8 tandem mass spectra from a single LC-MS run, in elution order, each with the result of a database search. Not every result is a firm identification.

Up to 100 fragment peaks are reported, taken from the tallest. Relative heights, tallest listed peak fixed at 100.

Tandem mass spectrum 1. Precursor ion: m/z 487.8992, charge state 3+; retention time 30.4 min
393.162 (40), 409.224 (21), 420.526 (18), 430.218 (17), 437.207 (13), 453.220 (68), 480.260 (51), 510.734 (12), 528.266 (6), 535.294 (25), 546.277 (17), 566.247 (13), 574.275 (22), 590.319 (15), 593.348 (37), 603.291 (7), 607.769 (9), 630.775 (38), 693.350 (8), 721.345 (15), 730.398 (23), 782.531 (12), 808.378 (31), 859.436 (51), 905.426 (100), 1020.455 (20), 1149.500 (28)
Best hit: LAQEDPS(fo)FHFSR, 50%; or LAQEDPSFHFS(fo)R, 35%; or something unlisted, 15%
Ions assigned (best match):
ion	m/z
y3	409.22
y7 2+	453.22
y8 2+	510.73
y4-H2O	528.27
y4	546.28
y9-H2O 2+	566.25
y10-NH3 2+	630.78
y5	693.35
y6	808.38
y7	905.43
y8	1020.46
y9	1149.50

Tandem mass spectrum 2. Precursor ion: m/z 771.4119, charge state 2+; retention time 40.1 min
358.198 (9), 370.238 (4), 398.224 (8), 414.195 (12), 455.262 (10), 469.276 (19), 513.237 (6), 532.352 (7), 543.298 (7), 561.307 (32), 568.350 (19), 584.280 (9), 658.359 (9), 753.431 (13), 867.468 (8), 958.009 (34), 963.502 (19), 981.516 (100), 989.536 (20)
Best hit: IGQVAVGGAGGNPFLGQ, 90%
Theoretical neutral mass: 1540.7998 Da
Mass error: +6.1 ppm
Matched intensity: 61%
Order not fixed by the main ion series: I1-A5, G7-A9, P13-Q17
Ions assigned:
ion	m/z
b5	469.28
y5	561.31
b6	568.35
b9	753.43
b11	867.47
b12-H2O	963.50
b12	981.52

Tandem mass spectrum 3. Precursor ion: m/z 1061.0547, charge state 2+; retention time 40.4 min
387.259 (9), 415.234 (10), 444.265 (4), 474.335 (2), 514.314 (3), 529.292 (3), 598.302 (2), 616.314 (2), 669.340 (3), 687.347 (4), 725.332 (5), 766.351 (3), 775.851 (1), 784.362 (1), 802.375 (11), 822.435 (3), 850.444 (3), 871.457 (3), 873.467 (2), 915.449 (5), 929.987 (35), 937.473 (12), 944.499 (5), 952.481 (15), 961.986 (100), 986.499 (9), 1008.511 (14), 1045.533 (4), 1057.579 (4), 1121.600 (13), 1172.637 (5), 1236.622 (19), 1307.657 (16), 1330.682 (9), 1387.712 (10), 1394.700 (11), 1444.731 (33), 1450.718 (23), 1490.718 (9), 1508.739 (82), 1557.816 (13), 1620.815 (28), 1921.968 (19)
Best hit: VVPGFLGGSADLASS(fo)NM(ox)TLLK, 60%; or VVPGFLGGSADLAS(fo)SNM(ox)TLLK, 25%; or something unlisted, 15%
Ions assigned (best match):
ion	m/z
internal PGFL	415.23
y4	474.34
y7	850.44
y19-CH4SO 2+	929.99
y8	937.47
y19 2+	961.99
y9	1008.51
y10	1121.60
y11	1236.62
y12	1307.66
y14-CH4SO	1387.71
y13	1394.70
y15-CH4SO	1444.73
y15-H2O	1490.72
y15	1508.74
y16-CH4SO	1557.82

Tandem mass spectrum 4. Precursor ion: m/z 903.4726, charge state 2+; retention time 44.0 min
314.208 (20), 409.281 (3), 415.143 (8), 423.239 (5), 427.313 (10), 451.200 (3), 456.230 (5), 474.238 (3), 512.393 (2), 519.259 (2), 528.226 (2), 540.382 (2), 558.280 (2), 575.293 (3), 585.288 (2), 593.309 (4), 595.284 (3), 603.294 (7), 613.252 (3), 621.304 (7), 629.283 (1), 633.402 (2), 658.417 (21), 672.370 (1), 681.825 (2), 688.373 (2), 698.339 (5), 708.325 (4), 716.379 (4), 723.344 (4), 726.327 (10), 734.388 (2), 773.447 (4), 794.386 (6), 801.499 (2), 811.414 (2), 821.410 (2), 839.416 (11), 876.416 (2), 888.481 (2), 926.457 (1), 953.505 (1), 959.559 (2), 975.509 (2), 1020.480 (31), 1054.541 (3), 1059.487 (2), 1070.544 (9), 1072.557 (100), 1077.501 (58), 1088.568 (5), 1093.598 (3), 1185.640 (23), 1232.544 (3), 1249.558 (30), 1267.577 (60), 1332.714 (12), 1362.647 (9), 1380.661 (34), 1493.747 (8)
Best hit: GLTW(ox)FIPSDDPTLISK, 35%; or something unlisted, 65%
Ions assigned:
ion	m/z
internal LIS	314.21
internal TW(ox)F	451.20
b4-H2O	456.23
b4	474.24
a5	593.31
b5-H2O	603.29
internal PSDDPT	613.25
b5	621.30
y6	658.42
b6-H2O	716.38
b6	734.39
y7	773.45
y8	888.48
y9	975.51
y10-H2O	1054.54
y10	1072.56
y11	1185.64
y12	1332.71

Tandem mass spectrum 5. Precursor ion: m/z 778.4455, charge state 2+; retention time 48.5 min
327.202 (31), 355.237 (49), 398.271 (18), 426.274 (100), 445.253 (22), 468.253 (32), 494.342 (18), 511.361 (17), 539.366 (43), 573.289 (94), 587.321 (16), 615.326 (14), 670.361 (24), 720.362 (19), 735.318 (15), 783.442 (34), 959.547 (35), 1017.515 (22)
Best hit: AVLAALPSIFPQIES, 90%
Theoretical neutral mass: 1554.8657 Da
Mass error: +6.9 ppm
Matched intensity: 57%
Order not fixed by the main ion series: A1-A4, P7-I9, P11-S15
Ions assigned:
ion	m/z
b4	355.24
b5	426.27
a6	511.36
b6	539.37
y5	573.29
internal PSIFPQ	670.36
y6	720.36

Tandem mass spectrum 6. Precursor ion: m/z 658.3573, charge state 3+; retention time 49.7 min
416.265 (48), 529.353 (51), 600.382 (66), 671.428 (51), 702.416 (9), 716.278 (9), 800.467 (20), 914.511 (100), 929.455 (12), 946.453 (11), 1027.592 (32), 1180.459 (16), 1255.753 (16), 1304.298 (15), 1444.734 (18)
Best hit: GFSGADLANLLNEAAILAGR, 90%
Theoretical neutral mass: 1972.0378 Da
Mass error: +6.2 ppm
Matched intensity: 86%
Order not fixed by the main ion series: G1-L10, L17-R20
Ions assigned:
ion	m/z
y4	416.27
y5	529.35
y6	600.38
y7	671.43
y8	800.47
y9	914.51
b10-NH3	929.46
b10	946.45
y10	1027.59
b15	1444.73

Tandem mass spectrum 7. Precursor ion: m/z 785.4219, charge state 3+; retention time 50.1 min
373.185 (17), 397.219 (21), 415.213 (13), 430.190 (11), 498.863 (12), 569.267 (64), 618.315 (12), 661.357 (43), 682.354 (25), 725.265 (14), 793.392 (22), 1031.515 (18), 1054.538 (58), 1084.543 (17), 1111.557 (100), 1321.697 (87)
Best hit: IDSVITSFGLPLGPFQLGDLAGH, 90%
Theoretical neutral mass: 2353.2318 Da
Mass error: +5.1 ppm
Matched intensity: 81%
Order not fixed by the main ion series: I1-V4, I5-L10, P11-L12, P14-Q16, G18-D19, L20-H23
Ions assigned:
ion	m/z
y4	397.22
b4	415.21
y6	569.27
y13 2+	661.36
y7	682.35
y8-NH3	793.39
y10	1054.54
y11	1111.56
y13	1321.70

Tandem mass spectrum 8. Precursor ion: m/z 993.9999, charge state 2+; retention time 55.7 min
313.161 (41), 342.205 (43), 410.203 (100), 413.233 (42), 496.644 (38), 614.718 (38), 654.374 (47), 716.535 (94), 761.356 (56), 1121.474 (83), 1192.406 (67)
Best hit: DLLAQLYPSFAEGATPFF, 80%; or something unlisted, 20%
Ions assigned:
ion	m/z
y2	313.16
b3	342.21
y3	410.20
b4	413.23
b6	654.37

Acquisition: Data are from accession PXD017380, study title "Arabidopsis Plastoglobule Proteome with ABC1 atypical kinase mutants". Material from Arabidopsis thaliana was analysed. Experimental condition: strain: Col-0; time: 2.5 weeks growth; medium: soil, 16 hour photoperiod. For digestion, trypsin was used. The experiment used Q Exactive as its mass spectrometer.